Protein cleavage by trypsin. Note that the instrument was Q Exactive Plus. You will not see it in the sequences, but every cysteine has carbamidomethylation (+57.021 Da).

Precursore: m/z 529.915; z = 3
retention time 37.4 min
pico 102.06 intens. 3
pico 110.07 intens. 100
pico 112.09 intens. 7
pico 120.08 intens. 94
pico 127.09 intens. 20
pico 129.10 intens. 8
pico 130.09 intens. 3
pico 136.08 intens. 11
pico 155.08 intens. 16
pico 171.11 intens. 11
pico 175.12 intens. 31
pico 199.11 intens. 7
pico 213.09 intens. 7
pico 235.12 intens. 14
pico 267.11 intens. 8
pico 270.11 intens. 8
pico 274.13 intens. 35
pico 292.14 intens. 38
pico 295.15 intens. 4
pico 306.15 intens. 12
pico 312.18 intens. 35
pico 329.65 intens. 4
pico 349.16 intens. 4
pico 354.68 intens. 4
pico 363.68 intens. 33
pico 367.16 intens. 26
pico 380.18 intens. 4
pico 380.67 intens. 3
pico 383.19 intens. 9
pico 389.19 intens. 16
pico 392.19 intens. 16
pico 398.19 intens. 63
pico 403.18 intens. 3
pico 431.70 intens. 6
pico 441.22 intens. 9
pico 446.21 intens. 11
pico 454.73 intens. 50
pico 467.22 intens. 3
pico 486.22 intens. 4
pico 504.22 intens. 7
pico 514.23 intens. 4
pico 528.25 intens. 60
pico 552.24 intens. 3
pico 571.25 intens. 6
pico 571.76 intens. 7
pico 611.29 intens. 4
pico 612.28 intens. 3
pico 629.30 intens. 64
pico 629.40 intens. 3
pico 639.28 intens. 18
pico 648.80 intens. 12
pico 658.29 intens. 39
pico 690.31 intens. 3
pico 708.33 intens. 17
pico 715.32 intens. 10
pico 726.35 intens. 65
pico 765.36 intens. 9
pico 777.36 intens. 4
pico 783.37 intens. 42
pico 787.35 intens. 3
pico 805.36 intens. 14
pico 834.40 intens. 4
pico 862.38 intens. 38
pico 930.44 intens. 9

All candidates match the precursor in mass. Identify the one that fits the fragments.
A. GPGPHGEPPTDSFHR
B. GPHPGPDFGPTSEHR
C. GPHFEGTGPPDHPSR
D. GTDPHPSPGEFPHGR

Answer: B
Matches (b and y ions) = 5 for A, 21 for B, 7 for C and 1 for D.

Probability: 0.99
Fragment annotation:
| m/z | ion |
|---|---|
| 110.07 | H immonium |
| 120.08 | F immonium |
| 726.35 | y6 |
| 629.30 | y5 |
| 528.25 | y4 |
| 783.37 | y7 |
| 658.29 | b7 |
| 292.14 | b3 |
| 862.38 | b9 |
| 312.18 | y2 |
| 274.13 | b3-H2O |
| 363.68 | y6++ |
| 175.12 | y1 |
| 367.16 | PGPD internal |
| 127.09 | a2 |
| 708.33 | y13-H2O++ |
| 155.08 | b2 |
| 392.19 | y7++ |
| 235.12 | PH internal |
| 805.36 | b8 |
| 648.80 | y12++ |
| 306.15 | y5-H2O++ |
| 171.11 | PT-CO internal |
| 446.21 | b5 |
| 765.36 | y7-H2O |
| 441.22 | y3 |
| 930.44 | y8 |
| 383.19 | y7-H2O++ |
| 267.11 | EH internal |
| 270.11 | GPD internal |
| 213.09 | PD internal |
| 199.11 | PT internal |
| 112.09 | R-NH3 immonium |
| 571.76 | y10++ |
| 571.25 | PGPDFG internal |
| 431.70 | b9++ |
| 354.68 | y6-H2O++ |
| 611.29 | y5-H2O |
| 777.36 | a8 |
| 329.65 | b7++ |
| 514.23 | PGPDF internal |
| 295.15 | y2-NH3 |
| 403.18 | b8++ |
| 102.06 | E immonium |
| 787.35 | b8-H2O |
| 612.28 | y5-NH3 |